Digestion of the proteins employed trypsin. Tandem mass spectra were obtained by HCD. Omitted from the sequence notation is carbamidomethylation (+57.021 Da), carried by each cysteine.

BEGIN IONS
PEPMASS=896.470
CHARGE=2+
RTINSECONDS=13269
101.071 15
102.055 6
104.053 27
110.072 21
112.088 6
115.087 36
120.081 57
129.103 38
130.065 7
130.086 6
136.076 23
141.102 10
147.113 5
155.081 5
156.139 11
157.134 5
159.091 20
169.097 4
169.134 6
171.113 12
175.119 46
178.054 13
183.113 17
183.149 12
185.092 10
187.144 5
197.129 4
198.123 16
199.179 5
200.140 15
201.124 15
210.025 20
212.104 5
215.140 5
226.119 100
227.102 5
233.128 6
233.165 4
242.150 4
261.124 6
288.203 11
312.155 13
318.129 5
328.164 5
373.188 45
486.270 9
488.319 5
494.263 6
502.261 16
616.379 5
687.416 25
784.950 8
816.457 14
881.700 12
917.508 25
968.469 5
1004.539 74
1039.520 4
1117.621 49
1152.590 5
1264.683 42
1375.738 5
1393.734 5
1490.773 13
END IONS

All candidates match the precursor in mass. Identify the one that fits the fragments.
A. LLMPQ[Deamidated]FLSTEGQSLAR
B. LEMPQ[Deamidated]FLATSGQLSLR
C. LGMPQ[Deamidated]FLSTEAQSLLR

C - LGMPQ[Deamidated]FLSTEAQSLLR. Looking at matched b and y ions, we get 1 for A, 4 for B and 13 for C.

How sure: 0.99
Peaks accounted for:
175.119 y1
288.203 y2
488.319 y4
616.379 y5
687.416 y6
816.457 y7
917.508 y8
1004.539 y9
1117.621 y10
1264.683 y11
1393.734 y12
1490.773 y13
171.113 b2
494.263 y9-NH3++
183.113 int. LS-H2O
201.124 int. LS
227.102 int. PQ[Deamidated]
318.129 int. STE
101.071 Q immonium
102.055 E immonium
104.053 M immonium
112.088 R-NH3 immonium
120.081 F immonium